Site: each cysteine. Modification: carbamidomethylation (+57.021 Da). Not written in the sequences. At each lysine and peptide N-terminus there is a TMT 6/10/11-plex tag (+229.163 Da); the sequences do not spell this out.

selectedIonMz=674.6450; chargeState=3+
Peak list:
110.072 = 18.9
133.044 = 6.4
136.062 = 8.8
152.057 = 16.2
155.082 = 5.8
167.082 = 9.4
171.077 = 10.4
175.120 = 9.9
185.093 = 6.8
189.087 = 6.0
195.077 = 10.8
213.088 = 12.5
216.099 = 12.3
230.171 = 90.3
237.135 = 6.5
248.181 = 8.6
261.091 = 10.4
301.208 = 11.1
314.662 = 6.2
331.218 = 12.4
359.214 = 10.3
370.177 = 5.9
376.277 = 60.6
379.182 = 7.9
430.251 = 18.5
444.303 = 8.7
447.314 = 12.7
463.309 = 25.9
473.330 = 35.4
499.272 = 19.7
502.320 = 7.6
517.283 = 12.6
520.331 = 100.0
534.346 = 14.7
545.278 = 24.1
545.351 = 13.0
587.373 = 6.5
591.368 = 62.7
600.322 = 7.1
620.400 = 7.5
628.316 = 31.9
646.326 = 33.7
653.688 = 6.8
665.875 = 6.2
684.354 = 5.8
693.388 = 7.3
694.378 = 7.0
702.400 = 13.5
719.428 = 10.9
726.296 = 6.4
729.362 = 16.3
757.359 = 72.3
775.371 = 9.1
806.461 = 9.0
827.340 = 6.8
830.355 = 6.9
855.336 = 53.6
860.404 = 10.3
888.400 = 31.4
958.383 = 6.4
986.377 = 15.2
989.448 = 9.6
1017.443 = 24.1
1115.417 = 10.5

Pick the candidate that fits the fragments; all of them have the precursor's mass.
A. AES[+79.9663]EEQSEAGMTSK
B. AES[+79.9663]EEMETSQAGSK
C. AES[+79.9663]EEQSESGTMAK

B fits best. Matched b and y ions by option: 6 for A, 12 for B and 6 for C.

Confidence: 99%
Marked peaks:
171.077	internal TS-H2O
189.087	internal TS
216.099	internal SQ
230.171	intact tag
261.091	internal EM
301.208	b1
376.277	y1
430.251	b2
463.309	y2
499.272	b3-H3PO4
502.320	y3-H2O
520.331	y3
591.368	y4
628.316	b4-H3PO4
702.400	y5-NH3
719.428	y5
726.296	b4
757.359	b5-H3PO4
806.461	y6
827.340	a5
855.336	b5
888.400	b6-H3PO4
958.383	a6
986.377	b6
1017.443	b7-H3PO4
1115.417	b7